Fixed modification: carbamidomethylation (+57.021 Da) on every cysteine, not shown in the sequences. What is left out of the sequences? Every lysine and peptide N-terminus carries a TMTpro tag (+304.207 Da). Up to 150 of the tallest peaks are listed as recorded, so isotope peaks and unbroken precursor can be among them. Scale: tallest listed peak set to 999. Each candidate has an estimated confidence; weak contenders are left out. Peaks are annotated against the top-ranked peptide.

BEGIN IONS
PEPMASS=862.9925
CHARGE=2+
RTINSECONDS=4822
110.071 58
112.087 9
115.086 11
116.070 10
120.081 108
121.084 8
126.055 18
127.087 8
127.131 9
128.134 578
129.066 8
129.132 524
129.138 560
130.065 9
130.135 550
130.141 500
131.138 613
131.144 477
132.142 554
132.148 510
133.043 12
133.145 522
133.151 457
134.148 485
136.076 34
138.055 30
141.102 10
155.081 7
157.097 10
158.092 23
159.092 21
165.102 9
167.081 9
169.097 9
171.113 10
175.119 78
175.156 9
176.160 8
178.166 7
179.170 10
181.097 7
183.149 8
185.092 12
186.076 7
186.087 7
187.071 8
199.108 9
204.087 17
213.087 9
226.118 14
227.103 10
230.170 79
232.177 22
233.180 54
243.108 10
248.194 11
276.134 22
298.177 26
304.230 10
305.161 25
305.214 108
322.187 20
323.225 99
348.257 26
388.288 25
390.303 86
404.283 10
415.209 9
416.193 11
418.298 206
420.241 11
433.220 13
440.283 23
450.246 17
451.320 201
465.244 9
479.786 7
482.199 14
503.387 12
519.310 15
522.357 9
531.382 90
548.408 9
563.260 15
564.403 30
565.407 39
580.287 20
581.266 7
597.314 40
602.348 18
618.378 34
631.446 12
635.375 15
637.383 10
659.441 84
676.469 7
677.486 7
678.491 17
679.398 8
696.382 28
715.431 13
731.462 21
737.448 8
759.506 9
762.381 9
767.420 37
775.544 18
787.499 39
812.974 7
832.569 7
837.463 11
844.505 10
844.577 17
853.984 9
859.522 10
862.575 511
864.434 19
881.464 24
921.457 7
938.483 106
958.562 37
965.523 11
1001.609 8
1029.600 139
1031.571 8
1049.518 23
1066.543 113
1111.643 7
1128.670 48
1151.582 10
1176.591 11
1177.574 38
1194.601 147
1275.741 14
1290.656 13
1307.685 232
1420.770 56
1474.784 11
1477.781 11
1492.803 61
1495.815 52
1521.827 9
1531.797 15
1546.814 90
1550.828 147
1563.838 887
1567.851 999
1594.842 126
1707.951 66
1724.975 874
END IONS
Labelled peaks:
y1: 175.119
y2: 322.187
y3: 450.246
y4: 597.314
y5: 696.382
y6: 767.420
y7: 881.464
y8: 938.483
y9: 1066.543
y10: 1194.601
y11: 1307.685
b1: 418.298
b2: 531.382
b3: 659.441
b4: 787.499
b6: 958.562
b7: 1029.600
b8: 1128.670
b9: 1275.741
y1-NH3: 158.092
y2-NH3: 305.161
y3-NH3: 433.220
y4-NH3: 580.287
y8-NH3: 921.457
y9-NH3: 1049.518
y10-NH3: 1177.574
y11-NH3: 1290.656
b8-NH3: 1111.643
a1: 390.303
a2: 503.387
a3: 631.446
a4: 759.506
a7: 1001.609
precursor-H2O²⁺: 853.984
precursor: 1724.975
int. GNA: 243.108
immonium R-NH3: 112.087
immonium F: 120.081
cleaved tag: 305.214
tag reporter: 127.131
tag reporter: 128.134
tag reporter: 129.132
tag reporter: 129.138
tag reporter: 130.135
tag reporter: 130.141
tag reporter: 131.138
tag reporter: 131.144
tag reporter: 132.142
tag reporter: 132.148
tag reporter: 133.145
tag reporter: 133.151
tag reporter: 134.148
immonium F iso1: 121.084
Best candidate: LLQQGNAVFQFR 0.99
PTMs: only the fixed ones | Monoisotopic mass: 1723.9694 Da | Mass error: +0.6 ppm | Explained intensity: 67% | Cleavages seen: 11 of 11 | From protein: dolichol kinase (Dolk, D3ZLM6) | Residues: 63-74 | Order not shown by the fragments: none

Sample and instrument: This one is from Rattus norvegicus. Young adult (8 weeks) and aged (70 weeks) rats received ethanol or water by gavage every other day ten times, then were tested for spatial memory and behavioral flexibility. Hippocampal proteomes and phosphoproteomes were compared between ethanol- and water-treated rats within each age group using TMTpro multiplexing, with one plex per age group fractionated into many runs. Experimental condition: material: hippocampus; time: aged (70 weeks old at start); tmt mix: ethanol gavage and water gavage rats; fraction: 19. Cleaved with trypsin. Instrument = Q Exactive HF.